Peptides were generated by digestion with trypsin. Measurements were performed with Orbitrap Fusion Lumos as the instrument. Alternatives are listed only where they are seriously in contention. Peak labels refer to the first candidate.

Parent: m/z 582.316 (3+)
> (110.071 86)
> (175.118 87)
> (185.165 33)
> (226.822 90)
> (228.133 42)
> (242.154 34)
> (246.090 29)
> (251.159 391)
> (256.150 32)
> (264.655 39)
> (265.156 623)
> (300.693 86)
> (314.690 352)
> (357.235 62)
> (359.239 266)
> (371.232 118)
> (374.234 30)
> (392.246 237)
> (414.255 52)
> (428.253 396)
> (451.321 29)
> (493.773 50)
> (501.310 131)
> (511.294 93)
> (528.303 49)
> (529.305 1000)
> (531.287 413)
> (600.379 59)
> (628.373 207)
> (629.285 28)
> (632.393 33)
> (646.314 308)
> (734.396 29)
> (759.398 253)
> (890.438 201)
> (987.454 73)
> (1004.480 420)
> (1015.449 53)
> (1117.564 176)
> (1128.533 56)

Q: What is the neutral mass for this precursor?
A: The neutral mass is 1743.926 Da, from (m/z − 1.00728) × 3.

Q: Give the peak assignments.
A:
175.118 y(1)+
359.239 y(3)+
531.287 y(5)+
646.314 y(6)+
759.398 y(7)+
890.438 y(8)+
1004.480 y(9)+
1117.564 y(10)+
392.246 b(1)+
529.305 b(2)+
265.156 b(2)++
628.373 b(3)+
314.690 b(3)++
371.232 b(4)++
428.253 b(5)++
493.773 b(6)++
629.285 y(6)-NH3+
987.454 y(9)-NH3+
511.294 b(2)-H2O+
256.150 b(2)-H2O++
501.310 a(2)+
600.379 a(3)+
228.133 IN internal
246.090 NM internal
110.071 imm H

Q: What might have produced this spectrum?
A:
- (+304.21)-SHVINMLDGDALR (confidence 0.99)

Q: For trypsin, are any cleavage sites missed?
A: The peptide contains none.